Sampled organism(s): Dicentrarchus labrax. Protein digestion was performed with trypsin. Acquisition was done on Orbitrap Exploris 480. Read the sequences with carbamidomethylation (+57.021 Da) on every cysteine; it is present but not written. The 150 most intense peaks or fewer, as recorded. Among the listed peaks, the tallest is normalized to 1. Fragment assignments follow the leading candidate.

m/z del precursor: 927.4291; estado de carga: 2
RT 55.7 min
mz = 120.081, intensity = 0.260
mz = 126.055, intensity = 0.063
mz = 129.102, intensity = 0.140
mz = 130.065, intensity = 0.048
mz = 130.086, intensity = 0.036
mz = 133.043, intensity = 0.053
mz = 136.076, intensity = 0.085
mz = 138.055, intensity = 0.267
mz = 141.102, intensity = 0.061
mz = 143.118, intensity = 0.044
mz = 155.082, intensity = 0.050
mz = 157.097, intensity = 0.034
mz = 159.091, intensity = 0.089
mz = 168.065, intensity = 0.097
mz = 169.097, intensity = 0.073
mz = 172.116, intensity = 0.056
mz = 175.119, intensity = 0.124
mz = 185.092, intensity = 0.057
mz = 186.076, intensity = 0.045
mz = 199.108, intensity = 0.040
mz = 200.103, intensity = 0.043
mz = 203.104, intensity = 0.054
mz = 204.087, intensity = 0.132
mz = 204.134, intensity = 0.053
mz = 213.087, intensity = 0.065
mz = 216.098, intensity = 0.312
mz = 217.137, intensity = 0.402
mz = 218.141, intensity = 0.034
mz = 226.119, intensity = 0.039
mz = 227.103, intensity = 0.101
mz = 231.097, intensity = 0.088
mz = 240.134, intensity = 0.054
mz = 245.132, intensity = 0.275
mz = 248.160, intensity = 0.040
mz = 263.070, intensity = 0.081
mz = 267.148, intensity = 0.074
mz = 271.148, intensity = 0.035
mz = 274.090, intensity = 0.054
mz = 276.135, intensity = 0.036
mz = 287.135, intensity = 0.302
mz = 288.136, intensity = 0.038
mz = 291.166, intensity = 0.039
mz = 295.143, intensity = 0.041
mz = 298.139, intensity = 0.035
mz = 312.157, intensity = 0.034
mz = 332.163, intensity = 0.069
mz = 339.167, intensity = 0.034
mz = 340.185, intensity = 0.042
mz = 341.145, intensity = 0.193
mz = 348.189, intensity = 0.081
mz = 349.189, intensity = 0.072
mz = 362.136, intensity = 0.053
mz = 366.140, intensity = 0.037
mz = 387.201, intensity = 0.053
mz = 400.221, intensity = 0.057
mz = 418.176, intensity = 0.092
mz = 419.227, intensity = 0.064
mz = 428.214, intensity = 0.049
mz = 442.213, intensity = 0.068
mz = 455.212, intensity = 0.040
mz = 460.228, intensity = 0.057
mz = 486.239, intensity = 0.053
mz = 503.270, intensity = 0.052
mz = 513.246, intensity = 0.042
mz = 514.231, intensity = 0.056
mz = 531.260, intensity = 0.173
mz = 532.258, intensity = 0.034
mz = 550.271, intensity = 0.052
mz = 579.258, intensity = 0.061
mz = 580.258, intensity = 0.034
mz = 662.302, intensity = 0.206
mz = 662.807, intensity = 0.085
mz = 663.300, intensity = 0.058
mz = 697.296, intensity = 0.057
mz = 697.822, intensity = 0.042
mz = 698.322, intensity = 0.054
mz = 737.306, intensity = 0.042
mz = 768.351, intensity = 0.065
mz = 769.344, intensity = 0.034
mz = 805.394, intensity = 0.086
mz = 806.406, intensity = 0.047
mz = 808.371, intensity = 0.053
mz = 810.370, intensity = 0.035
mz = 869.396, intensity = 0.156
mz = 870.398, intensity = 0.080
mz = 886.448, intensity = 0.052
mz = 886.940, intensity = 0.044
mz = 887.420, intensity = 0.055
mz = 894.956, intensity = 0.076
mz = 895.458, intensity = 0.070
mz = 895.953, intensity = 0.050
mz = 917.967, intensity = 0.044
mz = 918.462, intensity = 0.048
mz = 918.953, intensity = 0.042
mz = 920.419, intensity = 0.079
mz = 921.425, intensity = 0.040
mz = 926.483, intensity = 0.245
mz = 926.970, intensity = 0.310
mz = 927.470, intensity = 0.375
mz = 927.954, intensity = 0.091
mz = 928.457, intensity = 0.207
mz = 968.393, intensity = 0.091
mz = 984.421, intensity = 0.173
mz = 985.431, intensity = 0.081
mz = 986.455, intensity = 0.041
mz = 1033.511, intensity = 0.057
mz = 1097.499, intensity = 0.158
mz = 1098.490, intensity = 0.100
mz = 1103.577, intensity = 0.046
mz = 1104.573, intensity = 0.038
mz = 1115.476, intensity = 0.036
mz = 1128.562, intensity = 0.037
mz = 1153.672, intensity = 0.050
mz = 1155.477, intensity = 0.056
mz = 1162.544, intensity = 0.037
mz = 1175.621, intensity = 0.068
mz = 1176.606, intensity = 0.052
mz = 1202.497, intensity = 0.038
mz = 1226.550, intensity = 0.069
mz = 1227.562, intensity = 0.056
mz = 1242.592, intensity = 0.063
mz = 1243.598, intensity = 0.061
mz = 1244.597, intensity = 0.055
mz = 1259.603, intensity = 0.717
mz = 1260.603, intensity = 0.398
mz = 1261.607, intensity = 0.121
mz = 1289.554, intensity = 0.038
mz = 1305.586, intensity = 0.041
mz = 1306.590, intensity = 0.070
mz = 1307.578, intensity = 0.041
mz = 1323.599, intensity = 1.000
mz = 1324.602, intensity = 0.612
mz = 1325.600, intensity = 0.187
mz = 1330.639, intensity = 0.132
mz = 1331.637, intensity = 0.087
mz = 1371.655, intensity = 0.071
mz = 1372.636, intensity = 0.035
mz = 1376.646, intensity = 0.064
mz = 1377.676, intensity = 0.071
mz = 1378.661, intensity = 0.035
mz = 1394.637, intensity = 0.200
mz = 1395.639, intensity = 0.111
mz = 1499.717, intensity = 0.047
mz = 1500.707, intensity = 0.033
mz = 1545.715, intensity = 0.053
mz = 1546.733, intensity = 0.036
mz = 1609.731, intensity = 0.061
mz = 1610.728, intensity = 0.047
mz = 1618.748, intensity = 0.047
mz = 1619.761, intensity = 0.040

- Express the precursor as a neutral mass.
  From (m/z − 1.00728) × 2 we get 1852.844 Da.

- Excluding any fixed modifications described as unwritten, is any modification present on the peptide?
  Yes, the peptide is modified: oxidation on M12.

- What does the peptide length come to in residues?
  It contains 16 residues.

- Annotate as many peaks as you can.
  120.081 immonium F, 175.119 y1, 217.137 a2, 218.141 a2 13C, 245.132 b2, 287.135 int. SQA, 288.136 int. SQA 13C, 298.139 int. APE, 332.163 b3, 340.185 int. PEL, 400.221 int. ISQA, 442.213 b4-H2O, 455.212 int. PELD, 460.228 b4, 513.246 b5-H2O, 514.231 b5-NH3, 531.260 b5, 550.271 y4, 662.302 y11²⁺, 662.807 y11²⁺ 13C, 697.822 y12²⁺, 698.322 y12²⁺ 13C, 768.351 y6, 805.394 y7-CH4SO, 869.396 y7, 870.398 y7 13C, 920.419 y8-CH4SO, 921.425 y8-CH4SO 13C, 984.421 y8, 985.431 y8 13C, 1033.511 y9-CH4SO, 1097.499 y9, 1162.544 y10-CH4SO, 1226.550 y10, 1227.562 y10 13C, 1259.603 y11-CH4SO, 1260.603 y11-CH4SO 13C, 1261.607 y11-CH4SO 13C2, 1305.586 y11-H2O, 1306.590 y11-NH3, 1323.599 y11, 1324.602 y11 13C, 1325.600 y11 13C2, 1330.639 y12-CH4SO, 1331.637 y12-CH4SO 13C, 1394.637 y12, 1395.639 y12 13C, 1609.731 y14, 1610.728 y14 13C

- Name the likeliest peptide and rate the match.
  MISQAPELDTAM[Oxidation]NFNR, probability 99%

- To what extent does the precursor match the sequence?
  The mass error is -0.6 ppm, as the calculated m/z is 927.4297.

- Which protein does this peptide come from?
  Complement C1q B chain (c1qb, A0A8C4EPF4), residues 126 to 141.